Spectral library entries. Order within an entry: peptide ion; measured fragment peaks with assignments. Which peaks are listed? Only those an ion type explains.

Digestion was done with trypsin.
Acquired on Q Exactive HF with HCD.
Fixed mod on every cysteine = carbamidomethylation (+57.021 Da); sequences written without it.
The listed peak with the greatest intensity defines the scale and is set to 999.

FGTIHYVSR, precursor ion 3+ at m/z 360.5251
110.072 = 231 [immonium H], 120.081 = 999 [immonium F],
136.076 = 130 [immonium Y], 175.119 = 151 [y1],
177.102 = 21 [a2], 187.107 = 27 [internal VS],
187.144 = 178 [internal TI-CO], 197.128 = 22 [internal TI-H2O],
215.139 = 54 [internal TI], 251.149 = 17 [internal IH],
262.150 = 31 [y2], 331.175 = 235 [y5²⁺],
387.717 = 25 [y6²⁺], 438.245 = 17 [y7²⁺],
457.743 = 19 [y8-H2O²⁺], 466.752 = 123 [y8²⁺],
524.283 = 276 [y4], 661.339 = 203 [y5]
Confidence: 99%